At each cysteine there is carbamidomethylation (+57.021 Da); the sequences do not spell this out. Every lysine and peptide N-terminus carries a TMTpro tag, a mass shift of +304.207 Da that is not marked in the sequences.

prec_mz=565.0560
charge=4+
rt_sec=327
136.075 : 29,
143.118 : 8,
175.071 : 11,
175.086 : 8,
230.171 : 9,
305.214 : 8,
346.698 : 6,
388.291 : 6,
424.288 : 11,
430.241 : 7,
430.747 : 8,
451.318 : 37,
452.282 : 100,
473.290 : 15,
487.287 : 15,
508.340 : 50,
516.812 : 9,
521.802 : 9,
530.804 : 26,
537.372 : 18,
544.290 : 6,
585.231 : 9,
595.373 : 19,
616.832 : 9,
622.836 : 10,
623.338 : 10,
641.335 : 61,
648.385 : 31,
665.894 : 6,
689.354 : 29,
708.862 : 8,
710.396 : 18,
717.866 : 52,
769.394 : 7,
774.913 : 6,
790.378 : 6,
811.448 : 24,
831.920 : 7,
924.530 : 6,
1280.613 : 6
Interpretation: NRPTSISW[+15.9949]DGLDSGK
Probability correct: 75%
What each peak is: 305.214 whole tag, 346.698 y(4)-H2O++, 430.747 b(5)++, 451.318 y(1), 487.287 b(6)++, 508.340 y(2), 521.802 b(7)-H2O++, 530.804 b(7)++, 595.373 y(3), 622.836 b(8)-H2O++, 623.338 b(8)-H2O++ isotope, 689.354 b(9)++, 708.862 b(10)-H2O++, 710.396 y(4), 717.866 b(10)++, 831.920 b(12)++

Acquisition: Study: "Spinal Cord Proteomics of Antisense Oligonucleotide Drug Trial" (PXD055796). This sample is of Homo sapiens origin. Conditions of this sample: run type: fraction series; material: spinal cord tissue; extract: high-pH reversed-phase peptide fraction; fraction: 87. Protein digestion was performed with trypsin. Instrument = Orbitrap Astral; fragmentation = HCD.